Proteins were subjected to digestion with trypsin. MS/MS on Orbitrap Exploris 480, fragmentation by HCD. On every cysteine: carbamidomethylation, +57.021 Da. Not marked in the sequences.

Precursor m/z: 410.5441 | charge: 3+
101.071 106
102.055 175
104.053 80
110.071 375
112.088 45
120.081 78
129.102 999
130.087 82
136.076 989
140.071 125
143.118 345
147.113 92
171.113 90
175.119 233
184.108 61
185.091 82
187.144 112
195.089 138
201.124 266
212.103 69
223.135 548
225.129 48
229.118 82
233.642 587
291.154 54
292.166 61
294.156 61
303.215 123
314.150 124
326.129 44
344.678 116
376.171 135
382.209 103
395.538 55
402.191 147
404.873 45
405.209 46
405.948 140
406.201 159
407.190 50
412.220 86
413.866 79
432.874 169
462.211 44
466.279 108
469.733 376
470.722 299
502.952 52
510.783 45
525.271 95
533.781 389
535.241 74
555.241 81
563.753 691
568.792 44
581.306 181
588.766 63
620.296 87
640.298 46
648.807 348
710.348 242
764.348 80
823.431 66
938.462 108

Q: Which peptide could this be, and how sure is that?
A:
- YKDLEDYKR (confidence 0.99)

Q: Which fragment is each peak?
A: immonium Y at 136.076; y3++ at 233.642; y8++ at 533.781; y7++ at 469.733; y5 at 710.348; y1 at 175.119; y4 at 581.306; immonium E at 102.055; y2 at 303.215; y7 at 938.462; y3 at 466.279; y8-NH3++ at 525.271; y6++ at 412.220; b6 at 764.348; y6 at 823.431; b2 at 292.166; y4++ at 291.154; b3 at 407.190; y3-NH3++ at 225.129; p-NH3+++ isotope at 405.209; immonium R-NH3 at 112.088; p-NH3+++ at 404.873

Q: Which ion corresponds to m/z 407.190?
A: m/z 407.190 is due to b3, that is, the first 3 residues (YKD), charge 1+.

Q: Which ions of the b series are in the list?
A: b2, b3 and b6.

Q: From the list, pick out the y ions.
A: y1, y2, y3, y4, y5, y6, y7 and y8.

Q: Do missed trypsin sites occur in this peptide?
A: Cleavage did not occur after K2 and K8; the total is 2.